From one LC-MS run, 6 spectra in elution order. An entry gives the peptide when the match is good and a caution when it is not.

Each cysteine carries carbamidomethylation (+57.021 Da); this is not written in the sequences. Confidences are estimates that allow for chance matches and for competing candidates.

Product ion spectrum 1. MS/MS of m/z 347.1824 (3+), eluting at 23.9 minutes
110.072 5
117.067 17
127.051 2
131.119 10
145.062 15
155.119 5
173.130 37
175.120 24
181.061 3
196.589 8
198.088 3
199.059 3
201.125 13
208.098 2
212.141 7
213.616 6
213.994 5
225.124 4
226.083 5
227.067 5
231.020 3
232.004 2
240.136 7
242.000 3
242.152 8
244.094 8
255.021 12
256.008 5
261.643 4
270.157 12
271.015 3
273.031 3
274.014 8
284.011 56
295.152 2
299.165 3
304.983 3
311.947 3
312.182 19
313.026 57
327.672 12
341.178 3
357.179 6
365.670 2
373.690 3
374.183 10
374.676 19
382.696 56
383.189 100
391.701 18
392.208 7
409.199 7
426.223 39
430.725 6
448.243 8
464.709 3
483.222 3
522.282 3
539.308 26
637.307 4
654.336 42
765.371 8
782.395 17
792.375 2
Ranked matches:
- GSIQDINHR (confidence 99%)
Annotation:
110.072	imm H
117.067	a2
127.051	b2-H2O
145.062	b2
173.130	SI-CO internal
175.120	y1
201.125	SI internal
213.616	y3(2+)
240.136	b3-H2O
242.152	IQ internal
244.094	QD internal
261.643	y4-NH3(2+)
270.157	y4(2+)
295.152	y2-NH3
299.165	y7(3+)
312.182	y2
327.672	y5(2+)
341.178	precursor-H2O(3+)
357.179	IQD internal
382.696	y6-H2O(2+)
383.189	y6-NH3(2+)
391.701	y6(2+)
409.199	y3-NH3
426.223	y3
448.243	y7(2+)
483.222	b5-H2O
522.282	y4-NH3
539.308	y4
637.307	y5-NH3
654.336	y5
765.371	y6-NH3
782.395	y6

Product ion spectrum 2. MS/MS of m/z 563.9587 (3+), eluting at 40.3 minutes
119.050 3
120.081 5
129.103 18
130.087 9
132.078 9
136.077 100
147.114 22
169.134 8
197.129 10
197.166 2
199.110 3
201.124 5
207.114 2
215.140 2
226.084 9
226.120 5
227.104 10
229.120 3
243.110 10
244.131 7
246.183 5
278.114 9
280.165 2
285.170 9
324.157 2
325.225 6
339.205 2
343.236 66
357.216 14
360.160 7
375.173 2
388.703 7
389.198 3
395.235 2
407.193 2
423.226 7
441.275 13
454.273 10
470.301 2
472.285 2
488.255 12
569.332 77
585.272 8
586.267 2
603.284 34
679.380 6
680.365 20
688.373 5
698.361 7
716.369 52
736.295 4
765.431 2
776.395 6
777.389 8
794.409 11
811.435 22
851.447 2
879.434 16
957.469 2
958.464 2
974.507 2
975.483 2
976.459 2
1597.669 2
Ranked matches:
- KDIMDLYNQPEPVK (confidence 99%)
Annotation:
129.103	y1-H2O
130.087	y1-NH3
136.077	imm Y
147.114	y1
169.134	PV-CO internal
197.129	PV internal
201.124	DI-CO internal
226.120	b2-H2O
227.104	b2-NH3
229.120	DI internal
243.110	NQ internal
244.131	b2
246.183	y2
278.114	YN internal
285.170	y5(2+)
324.157	PEP internal
325.225	y3-H2O
339.205	b3-H2O
343.236	y3
357.216	b3
360.160	DIM internal
423.226	PEPV internal
454.273	y4-H2O
488.255	b4
569.332	y5
585.272	b5-H2O
603.284	b5
679.380	y6-H2O
680.365	y6-NH3
688.373	a6
698.361	b6-H2O
716.369	b6
794.409	y7-NH3
811.435	y7
879.434	b7
957.469	y8-NH3
974.507	y8
976.459	b8-NH3

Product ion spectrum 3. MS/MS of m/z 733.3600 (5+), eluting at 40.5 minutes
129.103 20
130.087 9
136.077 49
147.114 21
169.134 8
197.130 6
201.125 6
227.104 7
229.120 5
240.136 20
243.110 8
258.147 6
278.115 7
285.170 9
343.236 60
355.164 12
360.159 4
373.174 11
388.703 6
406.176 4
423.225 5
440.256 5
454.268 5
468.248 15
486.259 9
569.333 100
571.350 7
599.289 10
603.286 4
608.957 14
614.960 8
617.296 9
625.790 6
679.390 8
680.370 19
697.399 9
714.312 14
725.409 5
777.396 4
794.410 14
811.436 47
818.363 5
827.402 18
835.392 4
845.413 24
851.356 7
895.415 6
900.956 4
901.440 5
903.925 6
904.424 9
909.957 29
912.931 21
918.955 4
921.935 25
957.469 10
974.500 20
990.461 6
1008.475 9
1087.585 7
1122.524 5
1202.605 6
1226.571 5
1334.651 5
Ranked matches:
- CLMCAKVGDQPTLQLKEKDIMDLYNQPEPVK as its M+1 isotope (confidence 45%)
- CLMCAKVGDQ[+0.9840]PTLQLKEKDIMDLYNQPEPVK (confidence 25%)
- CLMCAKVGDQPTLQ[+0.9840]LKEKDIMDLYNQPEPVK (confidence 20%)
Annotation, taking the likeliest candidate:
129.103	y1-H2O
130.087	y1-NH3
136.077	imm Y
147.114	y1
169.134	PV-CO internal
197.130	PV internal
201.125	DI-CO internal
227.104	PE internal
229.120	DI internal
240.136	KE-H2O internal
243.110	NQ internal
258.147	KE internal
278.115	YN internal
285.170	y5(2+)
343.236	y3
355.164	QPE internal
360.159	DIM internal
373.174	EKD internal
406.176	YNQ internal
423.225	PEPV internal
440.256	QPTL internal
454.268	y4-H2O
486.259	EKDI internal
569.333	y5
680.370	y6-NH3
794.410	y7-NH3
811.436	y7
900.956	y15-H2O(2+)
901.440	y15-NH3(2+)
909.957	y15(2+)
957.469	y8-NH3
974.500	y8
1087.585	y9
1202.605	y10

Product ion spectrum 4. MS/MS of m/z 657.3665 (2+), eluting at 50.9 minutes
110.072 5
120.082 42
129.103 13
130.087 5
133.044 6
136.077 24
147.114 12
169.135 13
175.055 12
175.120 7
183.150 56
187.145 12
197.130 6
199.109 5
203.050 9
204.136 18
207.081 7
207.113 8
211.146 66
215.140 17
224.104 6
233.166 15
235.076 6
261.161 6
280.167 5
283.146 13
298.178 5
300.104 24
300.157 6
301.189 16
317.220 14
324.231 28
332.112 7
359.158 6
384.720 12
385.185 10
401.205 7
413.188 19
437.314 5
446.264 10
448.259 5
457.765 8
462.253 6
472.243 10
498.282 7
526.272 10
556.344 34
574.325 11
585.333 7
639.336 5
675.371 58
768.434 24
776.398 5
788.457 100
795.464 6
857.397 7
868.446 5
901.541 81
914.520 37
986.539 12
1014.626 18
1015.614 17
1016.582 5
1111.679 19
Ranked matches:
- [+42.0106]-CPLILTQELGK (confidence 99%)
Annotation:
129.103	y1-H2O
130.087	y1-NH3
133.044	imm C(cam)
147.114	y1
175.055	a1
183.150	PL-CO internal
187.145	LT-CO internal
197.130	LT-H2O internal
203.050	b1
204.136	y2
211.146	PL internal
215.140	LT internal
300.104	b2
300.157	ELG internal
317.220	y3
324.231	PLI internal
359.158	TQE internal
413.188	b3
437.314	PLIL internal
446.264	y4
472.243	LTQE internal
526.272	b4
556.344	y10(2+)
574.325	y5
675.371	y6
788.457	y7
901.541	y8
1014.626	y9
1111.679	y10

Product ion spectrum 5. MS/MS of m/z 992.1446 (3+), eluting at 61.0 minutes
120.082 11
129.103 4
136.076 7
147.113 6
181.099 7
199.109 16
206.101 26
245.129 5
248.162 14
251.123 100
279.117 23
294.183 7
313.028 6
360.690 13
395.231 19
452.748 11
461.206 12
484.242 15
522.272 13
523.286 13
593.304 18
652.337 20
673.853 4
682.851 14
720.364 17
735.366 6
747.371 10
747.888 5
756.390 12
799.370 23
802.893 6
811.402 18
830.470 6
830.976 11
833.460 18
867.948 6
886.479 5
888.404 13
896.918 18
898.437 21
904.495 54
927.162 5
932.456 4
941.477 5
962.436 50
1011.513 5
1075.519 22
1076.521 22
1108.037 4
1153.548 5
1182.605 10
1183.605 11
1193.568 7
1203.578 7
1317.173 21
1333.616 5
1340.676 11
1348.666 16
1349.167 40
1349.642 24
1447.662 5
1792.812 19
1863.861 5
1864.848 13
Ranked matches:
- MFPTIGDVHLAPFTDEQLYM[+15.9949]EQFTK (confidence 99%)
Annotation:
120.082	imm F
129.103	y1-H2O
136.076	imm Y
147.113	y1
181.099	PT-H2O internal
199.109	PT internal
245.129	FP internal
248.162	y2
251.123	a2
279.117	b2
395.231	y3
461.206	PFTD internal
484.242	PTIGD internal
523.286	y4
652.337	y5
799.370	y6
888.404	y14-NH3(2+)
896.918	y14(2+)
898.437	y7-CH4SO
962.436	y7
1075.519	y8
1076.521	y8 M+1
1153.548	b20-NH3(2+)
1182.605	b11
1183.605	b11 M+1
1203.578	y9
1348.666	y23(2+)
1349.167	y23(2+) M+1
1447.662	y11
1792.812	y14
1863.861	y15

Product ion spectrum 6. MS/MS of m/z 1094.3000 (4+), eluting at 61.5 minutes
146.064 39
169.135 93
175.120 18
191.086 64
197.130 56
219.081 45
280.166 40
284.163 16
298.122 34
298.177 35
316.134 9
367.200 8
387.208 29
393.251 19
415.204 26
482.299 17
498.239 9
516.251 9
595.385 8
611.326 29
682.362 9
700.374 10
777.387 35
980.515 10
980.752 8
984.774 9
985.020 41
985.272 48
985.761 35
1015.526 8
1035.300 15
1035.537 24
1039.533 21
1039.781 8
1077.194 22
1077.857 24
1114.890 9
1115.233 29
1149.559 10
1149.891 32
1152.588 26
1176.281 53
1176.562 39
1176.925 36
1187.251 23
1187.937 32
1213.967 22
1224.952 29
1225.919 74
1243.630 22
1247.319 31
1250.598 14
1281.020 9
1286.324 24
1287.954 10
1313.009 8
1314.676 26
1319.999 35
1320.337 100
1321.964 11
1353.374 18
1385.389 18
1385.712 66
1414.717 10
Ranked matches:
- MSPVTIALISCRHVETLEKDRGNPIYLGLNGLNLCLM[+15.9949]C (confidence 60%)
Annotation:
191.086	a2
219.081	b2
298.122	b3-H2O
316.134	b3
387.208	a4
415.204	b4
498.239	b5-H2O
516.251	b5
611.326	b6-H2O
682.362	b7-H2O
700.374	b7
1015.526	y35(4+)
1187.937	y30(3+)

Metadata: The biological material was derived from Homo sapiens. Frag. method: HCD.